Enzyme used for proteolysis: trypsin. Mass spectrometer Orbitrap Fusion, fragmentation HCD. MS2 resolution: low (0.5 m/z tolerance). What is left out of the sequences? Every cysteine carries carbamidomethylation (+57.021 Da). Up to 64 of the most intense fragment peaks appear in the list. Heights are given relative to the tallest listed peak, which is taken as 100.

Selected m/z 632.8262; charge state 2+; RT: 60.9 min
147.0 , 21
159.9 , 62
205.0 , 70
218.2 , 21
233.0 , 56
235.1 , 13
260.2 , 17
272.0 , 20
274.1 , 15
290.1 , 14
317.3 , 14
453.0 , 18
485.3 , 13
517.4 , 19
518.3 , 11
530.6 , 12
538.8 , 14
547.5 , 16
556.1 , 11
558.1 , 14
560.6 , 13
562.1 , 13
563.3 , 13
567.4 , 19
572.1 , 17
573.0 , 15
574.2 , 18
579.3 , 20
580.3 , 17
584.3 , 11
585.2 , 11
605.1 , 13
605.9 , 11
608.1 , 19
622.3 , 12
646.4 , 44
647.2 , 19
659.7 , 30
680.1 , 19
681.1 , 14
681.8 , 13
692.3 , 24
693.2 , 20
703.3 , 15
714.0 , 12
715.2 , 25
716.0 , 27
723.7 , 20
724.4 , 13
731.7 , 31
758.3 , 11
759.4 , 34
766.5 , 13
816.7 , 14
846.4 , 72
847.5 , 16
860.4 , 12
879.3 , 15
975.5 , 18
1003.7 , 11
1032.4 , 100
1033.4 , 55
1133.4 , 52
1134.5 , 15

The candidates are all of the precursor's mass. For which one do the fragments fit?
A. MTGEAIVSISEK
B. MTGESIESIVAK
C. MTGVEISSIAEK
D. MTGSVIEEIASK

The answer is B, MTGESIESIVAK. Matched b and y ions per candidate: 9 for A, 13 for B, 10 for C and 9 for D.

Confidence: very high, 99%
Annotation: {"1032.4": "y10", "846.4": "y8", "205.0": "a2", "233.0": "b2", "1033.4": "y10 13C", "1133.4": "y11", "646.4": "y6", "759.4": "y7", "147.0": "y1", "218.2": "y2", "272.0": "b3-H2O", "567.4": "y11++", "517.4": "y5", "975.5": "y9", "847.5": "y8 13C", "1134.5": "y11 13C", "317.3": "y3", "290.1": "b3"}